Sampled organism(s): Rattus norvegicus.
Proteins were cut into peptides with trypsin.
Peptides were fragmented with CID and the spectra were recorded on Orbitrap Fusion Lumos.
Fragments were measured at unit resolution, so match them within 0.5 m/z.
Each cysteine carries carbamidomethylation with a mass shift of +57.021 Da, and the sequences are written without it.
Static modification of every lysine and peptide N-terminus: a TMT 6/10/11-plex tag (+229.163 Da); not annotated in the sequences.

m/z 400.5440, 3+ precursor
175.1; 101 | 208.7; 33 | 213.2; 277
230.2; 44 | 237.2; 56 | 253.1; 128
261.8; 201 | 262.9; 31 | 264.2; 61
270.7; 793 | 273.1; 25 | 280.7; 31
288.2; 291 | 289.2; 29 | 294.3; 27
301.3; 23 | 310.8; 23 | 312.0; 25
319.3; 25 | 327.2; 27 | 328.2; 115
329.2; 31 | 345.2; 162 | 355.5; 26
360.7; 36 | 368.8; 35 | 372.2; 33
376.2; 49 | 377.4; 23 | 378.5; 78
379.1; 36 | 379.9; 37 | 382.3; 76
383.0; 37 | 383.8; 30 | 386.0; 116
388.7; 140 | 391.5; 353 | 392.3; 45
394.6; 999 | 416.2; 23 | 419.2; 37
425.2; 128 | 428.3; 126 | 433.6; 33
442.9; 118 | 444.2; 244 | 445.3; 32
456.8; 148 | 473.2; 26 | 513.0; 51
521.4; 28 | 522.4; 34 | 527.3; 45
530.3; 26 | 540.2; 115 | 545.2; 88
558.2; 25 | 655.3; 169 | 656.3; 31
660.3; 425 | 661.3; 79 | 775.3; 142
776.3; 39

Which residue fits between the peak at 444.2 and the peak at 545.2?
Observed 101.0, residue mass 101.0, matched to threonine (T).

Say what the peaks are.
y1 175.1; y2 288.2; y3 425.2; y4 540.2; y4 2+ 270.7; y5 655.3; y5 2+ 328.2; y6 3+ 253.1; y7 2+ 428.3; b1 345.2; b2 444.2; b3 545.2; b4 660.3; b5 775.3; b5 2+ 388.7; b6 2+ 456.8; y4-H2O 2+ 261.8; b3-H2O 527.3; y3 2+ or y5-H2O 3+ 213.2; precursor-H2O 3+ 394.6; b2 isotope 445.3; y5 isotope 656.3; b4 isotope 661.3; b5 isotope 776.3

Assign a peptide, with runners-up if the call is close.
DVTDDHIR, almost certain

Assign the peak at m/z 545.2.
That peak, m/z 545.2, is b3: the first 3 residues (DVT), charge 1+.